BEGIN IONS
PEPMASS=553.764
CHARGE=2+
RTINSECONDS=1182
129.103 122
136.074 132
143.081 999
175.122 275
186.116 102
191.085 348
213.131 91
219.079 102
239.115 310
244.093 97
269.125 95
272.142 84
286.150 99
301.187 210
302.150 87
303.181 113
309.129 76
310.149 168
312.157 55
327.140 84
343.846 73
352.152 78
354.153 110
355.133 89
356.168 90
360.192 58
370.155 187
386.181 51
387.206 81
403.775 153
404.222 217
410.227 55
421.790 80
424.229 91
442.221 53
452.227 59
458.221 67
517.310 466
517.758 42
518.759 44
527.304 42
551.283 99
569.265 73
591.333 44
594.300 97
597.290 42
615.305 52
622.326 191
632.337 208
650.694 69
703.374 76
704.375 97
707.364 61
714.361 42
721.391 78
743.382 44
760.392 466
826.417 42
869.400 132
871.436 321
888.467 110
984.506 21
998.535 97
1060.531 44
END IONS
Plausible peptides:
- SMQGADLTQR - firm
Modifications: none; Calculated monoisotopic mass: 1105.5186 Da; Intensity explained: 37%; Bond coverage: 8 of 9; Organism: Corynebacterium glutamicum; Measured neutral mass: 1105.513 Da; Order taken from the database: S1-M2
Identified fragments: {"175.122": "y1", "303.181": "y2", "404.222": "y3", "517.310": "y4", "632.337": "y5", "703.374": "y6", "760.392": "y7", "888.467": "y8", "219.079": "b2", "286.150": "y2-NH3", "387.206": "y3-NH3", "615.305": "y5-NH3", "743.382": "y7-NH3", "871.436": "y8-NH3", "191.085": "a2", "244.093": "int(GAD)"}

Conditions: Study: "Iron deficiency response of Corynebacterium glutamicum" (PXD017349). The biological material was derived from Corynebacterium glutamicum ATCC 13032. Cells disrupted by bead beating; soluble proteins digested in solution with trypsin; ultrafiltered through a 10 kDa filter; nanoLC-MS/MS shotgun (DDA) and SWATH-MS on a TripleTOF 6600. Sample conditions: strain: ATCC 13032; genotype: wild type; material: cells; medium: glucose minimal medium; time: late exponential phase; treatment: regular iron; dose: 36 µM iron. Proteins were cut into peptides with trypsin. The mass spectrometer used for acquisition was TripleTOF 6600.